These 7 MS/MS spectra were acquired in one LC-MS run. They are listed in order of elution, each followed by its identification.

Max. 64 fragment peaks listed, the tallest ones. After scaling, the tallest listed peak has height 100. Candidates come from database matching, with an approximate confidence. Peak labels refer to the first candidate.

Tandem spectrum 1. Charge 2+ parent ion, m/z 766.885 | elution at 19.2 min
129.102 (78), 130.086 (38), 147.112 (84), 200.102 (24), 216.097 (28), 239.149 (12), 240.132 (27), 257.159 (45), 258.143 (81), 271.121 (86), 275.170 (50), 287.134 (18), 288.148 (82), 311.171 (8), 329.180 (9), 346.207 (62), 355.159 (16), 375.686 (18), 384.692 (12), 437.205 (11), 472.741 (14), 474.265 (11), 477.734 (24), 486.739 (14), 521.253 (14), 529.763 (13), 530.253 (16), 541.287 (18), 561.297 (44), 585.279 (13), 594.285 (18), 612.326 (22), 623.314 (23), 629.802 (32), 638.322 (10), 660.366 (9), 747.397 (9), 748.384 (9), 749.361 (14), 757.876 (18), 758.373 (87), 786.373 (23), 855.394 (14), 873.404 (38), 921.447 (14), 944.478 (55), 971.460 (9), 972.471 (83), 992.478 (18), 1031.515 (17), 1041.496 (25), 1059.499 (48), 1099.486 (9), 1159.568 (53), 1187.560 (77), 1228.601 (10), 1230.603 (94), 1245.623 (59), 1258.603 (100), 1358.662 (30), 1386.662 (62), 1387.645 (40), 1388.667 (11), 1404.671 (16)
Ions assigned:
mz,ion
147.112,y1
275.170,y2
346.207,y3
474.265,y4
561.297,y5
660.366,y6
747.397,y7
921.447,y8
992.478,y9
1245.623,y12
623.314,y12(2+)
288.148,b2
541.287,b5
612.326,b6
786.373,b7
873.404,b8
437.205,b8(2+)
972.471,b9
486.739,b9(2+)
1059.499,b10
530.253,b10(2+)
1187.560,b11
594.285,b11(2+)
1258.603,b12
629.802,b12(2+)
1386.662,b13
129.102,y1-H2O
130.086,y1-NH3
257.159,y2-H2O
258.143,y2-NH3
329.180,y3-NH3
1228.601,y12-NH3
271.121,b2-NH3
855.394,b8-H2O
477.734,b9-H2O(2+)
1041.496,b10-H2O
521.253,b10-H2O(2+)
585.279,b11-H2O(2+)
944.478,a9
1031.515,a10
1159.568,a11
1230.603,a12
1358.662,a13
757.876,parent-H2O(2+)
758.373,parent-NH3(2+)
200.102,int. QA
216.097,int. SQ
287.134,int. SQA
Ranking:
#1 MRPGVAC[+71.0371]SVSQAQK 90%

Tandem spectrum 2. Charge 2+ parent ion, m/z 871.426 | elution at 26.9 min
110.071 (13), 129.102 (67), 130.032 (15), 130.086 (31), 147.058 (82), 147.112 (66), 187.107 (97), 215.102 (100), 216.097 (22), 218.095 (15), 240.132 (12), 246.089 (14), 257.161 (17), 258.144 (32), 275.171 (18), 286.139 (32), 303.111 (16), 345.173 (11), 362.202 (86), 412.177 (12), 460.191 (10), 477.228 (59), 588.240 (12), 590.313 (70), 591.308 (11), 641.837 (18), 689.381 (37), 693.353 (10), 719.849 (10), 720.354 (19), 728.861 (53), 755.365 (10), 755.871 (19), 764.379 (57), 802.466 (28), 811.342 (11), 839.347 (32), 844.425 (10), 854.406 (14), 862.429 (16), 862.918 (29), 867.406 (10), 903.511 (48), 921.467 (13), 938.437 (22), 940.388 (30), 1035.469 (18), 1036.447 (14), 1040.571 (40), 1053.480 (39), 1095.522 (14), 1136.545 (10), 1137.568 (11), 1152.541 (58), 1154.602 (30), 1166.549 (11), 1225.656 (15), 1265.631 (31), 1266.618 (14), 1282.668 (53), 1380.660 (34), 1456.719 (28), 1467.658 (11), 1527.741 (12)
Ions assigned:
mz,ion
147.112,y1
275.171,y2
362.202,y3
477.228,y4
590.313,y5
689.381,y6
802.466,y7
903.511,y8
1040.571,y9
1154.602,y10
1225.656,y11
1282.668,y12
641.837,y12(2+)
1456.719,y13
728.861,y13(2+)
1527.741,y14
764.379,y14(2+)
215.102,b2
286.139,b3
460.191,b4
588.240,b6
839.347,b8
940.388,b9
1053.480,b10
1152.541,b11
1265.631,b12
1380.660,b13
129.102,y1-H2O
130.086,y1-NH3
257.161,y2-H2O
345.173,y3-NH3
719.849,y13-H2O(2+)
720.354,y13-NH3(2+)
755.365,y14-H2O(2+)
755.871,y14-NH3(2+)
1035.469,b10-H2O
1036.447,b10-NH3
187.107,a2
258.144,a3
862.429,parent-H2O(2+)
862.918,parent-NH3(2+)
216.097,int. SQ
218.095,int. AC[+71.0371]-CO
246.089,int. AC[+71.0371]
303.111,int. AC[+71.0371]G
110.071,Imm-H
Ranking:
#1 DVAC[+71.0371]GANHTLVLDSQK 90%

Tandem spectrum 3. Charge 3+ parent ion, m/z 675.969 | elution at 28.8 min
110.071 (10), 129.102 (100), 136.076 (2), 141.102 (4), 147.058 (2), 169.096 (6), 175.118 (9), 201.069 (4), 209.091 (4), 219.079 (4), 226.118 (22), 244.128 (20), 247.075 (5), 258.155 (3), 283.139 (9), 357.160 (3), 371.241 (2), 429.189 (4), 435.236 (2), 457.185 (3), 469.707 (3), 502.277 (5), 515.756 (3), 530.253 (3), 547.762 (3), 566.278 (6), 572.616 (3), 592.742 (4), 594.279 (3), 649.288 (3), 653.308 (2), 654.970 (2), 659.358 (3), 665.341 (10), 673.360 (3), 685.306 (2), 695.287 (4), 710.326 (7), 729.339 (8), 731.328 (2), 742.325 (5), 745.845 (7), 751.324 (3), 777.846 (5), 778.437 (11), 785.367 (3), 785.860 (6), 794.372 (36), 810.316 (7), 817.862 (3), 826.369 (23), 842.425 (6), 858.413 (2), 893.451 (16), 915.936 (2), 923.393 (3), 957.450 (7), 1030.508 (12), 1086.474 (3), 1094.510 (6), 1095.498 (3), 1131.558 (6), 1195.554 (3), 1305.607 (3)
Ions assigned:
mz,ion
175.118,y1
435.236,y3
566.278,y4
729.339,y5
842.425,y6
957.450,y7
1094.510,y8
547.762,y8(2+)
1195.554,y9
685.306,y10(2+)
742.325,y11(2+)
777.846,y12(2+)
826.369,y13(2+)
247.075,b2
592.742,b10(2+)
649.288,b11(2+)
258.155,y2-CH4SO
371.241,y3-CH4SO
502.277,y4-CH4SO
665.341,y5-CH4SO
893.451,y7-CH4SO
1030.508,y8-CH4SO
515.756,y8-CH4SO(2+)
1131.558,y9-CH4SO
1305.607,y10-CH4SO
653.308,y10-CH4SO(2+)
710.326,y11-CH4SO(2+)
745.845,y12-CH4SO(2+)
794.372,y13-CH4SO(2+)
817.862,y13-NH3(2+)
357.160,b3-H2O
219.079,a2
283.139,int. PAN
457.185,int. PANC[+71.0371]
695.287,int. PANC[+71.0371]TH
110.071,Imm-H
136.076,Imm-Y
Ranking:
#1 MDKPANC[+71.0371]THDLYMIM[+15.9949]R 85%
#2 MDKPANC[+71.0371]THDLYM[+15.9949]IMR 5%
Same sequence; the site is what is uncertain.

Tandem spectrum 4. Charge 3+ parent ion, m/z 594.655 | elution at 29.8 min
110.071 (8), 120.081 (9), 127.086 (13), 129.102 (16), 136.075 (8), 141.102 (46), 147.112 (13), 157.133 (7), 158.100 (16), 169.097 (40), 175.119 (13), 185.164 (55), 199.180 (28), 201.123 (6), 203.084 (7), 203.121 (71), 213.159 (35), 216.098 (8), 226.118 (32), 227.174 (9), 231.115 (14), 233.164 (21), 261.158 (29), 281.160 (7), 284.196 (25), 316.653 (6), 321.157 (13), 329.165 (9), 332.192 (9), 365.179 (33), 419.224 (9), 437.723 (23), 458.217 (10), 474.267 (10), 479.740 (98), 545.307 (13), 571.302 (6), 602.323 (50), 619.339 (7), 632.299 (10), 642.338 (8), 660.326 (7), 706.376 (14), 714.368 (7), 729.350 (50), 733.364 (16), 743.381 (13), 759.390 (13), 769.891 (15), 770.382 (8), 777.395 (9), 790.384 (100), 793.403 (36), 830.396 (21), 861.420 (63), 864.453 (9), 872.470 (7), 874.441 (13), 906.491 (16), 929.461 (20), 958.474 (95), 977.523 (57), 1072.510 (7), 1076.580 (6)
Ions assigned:
mz,ion
147.112,y1
321.157,y2
458.217,y3
571.302,y4
642.338,y5
743.381,y6
1072.510,y9
714.368,y12(2+)
227.174,b2
129.102,y1-H2O
769.891,y13-NH3(2+)
199.180,a2
110.071,Imm-H
Ranking:
#1 ILQINKDDVTALHC[+71.0371]K 90%
Another precursor seems to contribute: MVPAGMGAGLER/2 at m/z 594.79, with y1 175.119, b2 231.115, y4 474.267, y5 545.307, y6 602.323, y7 733.364, y8 790.384, y9 861.420, y10 958.474

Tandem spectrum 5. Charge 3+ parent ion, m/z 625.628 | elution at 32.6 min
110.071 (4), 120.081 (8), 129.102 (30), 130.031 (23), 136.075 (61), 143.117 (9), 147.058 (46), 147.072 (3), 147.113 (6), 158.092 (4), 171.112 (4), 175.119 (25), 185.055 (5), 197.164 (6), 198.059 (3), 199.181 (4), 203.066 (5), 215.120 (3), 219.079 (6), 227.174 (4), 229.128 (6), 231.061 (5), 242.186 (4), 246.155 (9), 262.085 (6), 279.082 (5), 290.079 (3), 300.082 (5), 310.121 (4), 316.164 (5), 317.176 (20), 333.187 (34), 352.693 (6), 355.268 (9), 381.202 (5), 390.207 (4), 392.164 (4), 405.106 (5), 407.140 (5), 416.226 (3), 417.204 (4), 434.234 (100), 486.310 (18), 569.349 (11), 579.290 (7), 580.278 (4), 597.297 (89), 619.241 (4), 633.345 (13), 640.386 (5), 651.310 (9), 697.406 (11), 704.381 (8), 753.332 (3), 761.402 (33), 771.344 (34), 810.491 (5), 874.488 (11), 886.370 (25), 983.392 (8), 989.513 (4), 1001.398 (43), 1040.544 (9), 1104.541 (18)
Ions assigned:
mz,ion
175.119,y1
246.155,y2
333.187,y3
434.234,y4
597.297,y5
771.344,y6
886.370,y7
1001.398,y8
242.186,b2
355.268,b3
486.310,b4
633.345,b5
317.176,b5(2+)
704.381,b6
352.693,b6(2+)
761.402,b7
381.202,b7(2+)
874.488,b8
989.513,b9
1104.541,b10
158.092,y1-NH3
229.128,y2-NH3
316.164,y3-NH3
416.226,y4-H2O
417.204,y4-NH3
579.290,y5-H2O
753.332,y6-H2O
983.392,y8-H2O
569.349,b5-CH4SO
640.386,b6-CH4SO
697.406,b7-CH4SO
810.491,b8-CH4SO
1040.544,b10-CH4SO
143.117,int. GI-CO
171.112,int. GI
199.181,int. LL-CO
203.066,int. DD-CO
219.079,int. M[+15.9949]A
227.174,int. LL
231.061,int. DD
262.085,int. DC[+71.0371]-CO
279.082,int. MM[+15.9949]
290.079,int. DC[+71.0371]
392.164,int. LMM[+15.9949]
405.106,int. DDC[+71.0371]
407.140,int. MM[+15.9949]AG
136.075,Imm-Y
Ranking:
#1 KLLMM[+15.9949]AGIDDC[+71.0371]YTSAR 85%
#2 something else 15%

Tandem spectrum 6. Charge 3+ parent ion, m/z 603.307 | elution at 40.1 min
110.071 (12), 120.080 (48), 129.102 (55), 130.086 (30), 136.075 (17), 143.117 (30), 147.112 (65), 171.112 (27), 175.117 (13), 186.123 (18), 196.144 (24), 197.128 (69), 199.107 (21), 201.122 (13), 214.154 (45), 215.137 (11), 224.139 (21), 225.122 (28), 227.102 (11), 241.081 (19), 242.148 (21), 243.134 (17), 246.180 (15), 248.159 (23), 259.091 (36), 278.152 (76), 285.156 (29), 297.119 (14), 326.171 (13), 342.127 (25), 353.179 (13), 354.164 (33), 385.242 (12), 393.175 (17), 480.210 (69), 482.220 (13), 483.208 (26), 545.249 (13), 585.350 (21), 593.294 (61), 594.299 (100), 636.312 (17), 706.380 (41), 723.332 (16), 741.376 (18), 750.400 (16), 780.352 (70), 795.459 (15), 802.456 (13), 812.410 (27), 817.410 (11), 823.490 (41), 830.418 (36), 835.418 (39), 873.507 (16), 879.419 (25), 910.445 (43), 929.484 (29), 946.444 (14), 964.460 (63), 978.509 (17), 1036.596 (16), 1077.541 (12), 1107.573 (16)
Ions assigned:
mz,ion
147.112,y1
246.180,y2
723.332,y6
780.352,y7
879.419,y8
545.249,b4
830.418,b7
929.484,b8
129.102,y1-H2O
130.086,y1-NH3
197.128,b2-CH4SO
741.376,b6-H2O
812.410,b7-H2O
385.242,int. LTAV
110.071,Imm-H
120.080,Imm-F
Ranking:
#1 M[+15.9949]LHFLTAVVGSTC[+71.0371]DVK 90%

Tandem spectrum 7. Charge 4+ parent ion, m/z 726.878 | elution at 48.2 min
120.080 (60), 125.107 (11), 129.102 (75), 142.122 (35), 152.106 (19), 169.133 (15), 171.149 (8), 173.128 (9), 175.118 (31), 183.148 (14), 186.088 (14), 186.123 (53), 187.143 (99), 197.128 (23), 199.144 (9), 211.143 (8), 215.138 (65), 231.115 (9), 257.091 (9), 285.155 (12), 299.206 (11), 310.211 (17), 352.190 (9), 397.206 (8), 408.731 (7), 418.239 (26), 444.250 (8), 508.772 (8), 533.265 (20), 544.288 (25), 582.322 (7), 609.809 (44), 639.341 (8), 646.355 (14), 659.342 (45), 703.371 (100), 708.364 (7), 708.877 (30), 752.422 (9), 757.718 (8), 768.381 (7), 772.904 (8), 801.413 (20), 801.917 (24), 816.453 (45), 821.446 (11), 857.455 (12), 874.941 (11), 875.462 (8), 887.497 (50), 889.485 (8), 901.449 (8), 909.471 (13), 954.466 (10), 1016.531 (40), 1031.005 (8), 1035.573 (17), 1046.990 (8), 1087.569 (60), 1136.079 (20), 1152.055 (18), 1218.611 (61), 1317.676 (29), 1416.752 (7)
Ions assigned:
mz,ion
175.118,y1
418.239,y3
533.265,y4
646.355,y5
703.371,y6
352.190,y6(2+)
816.453,y7
408.731,y7(2+)
887.497,y8
444.250,y8(2+)
1016.531,y9
508.772,y9(2+)
1087.569,y10
544.288,y10(2+)
1218.611,y11
609.809,y11(2+)
1317.676,y12
659.342,y12(2+)
1416.752,y13
708.877,y13(2+)
772.904,y14(2+)
801.413,y15(2+)
215.138,b2
909.471,b17(2+)
197.128,b2-H2O
310.211,b3-H2O
187.143,a2
171.149,int. VV-CO
186.088,int. GQ
186.123,int. GK
199.144,int. VV
231.115,int. VM
285.155,int. GQV
299.206,int. LGK
120.080,Imm-F
801.917,y15(2+)+i
Ranking:
#1 LTLGKP[+15.9949]LGEGC[+71.0371]FGQVVMAEAIGIDKDR 90%

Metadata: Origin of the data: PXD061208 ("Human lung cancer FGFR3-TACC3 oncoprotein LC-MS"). Sample organism: Homo sapiens. The study looks for interaction partners that may mediate oncogenesis driven by the FGFR3-TACC3 fusion in lung cancer. FLAG immunoprecipitates from A549 cells expressing FGFR3 or one of two FGFR3-TACC3 fusion variants (FTS, FTL) were analysed by label-free quantitative proteomics. Recorded for this sample: strain: A549; material: cell lysate immunoprecipitate; genotype: FGFR3 overexpression; extract: anti-FLAG immunoprecipitation. Protein cleavage by trypsin. Measured on Orbitrap Exploris 480 (HCD).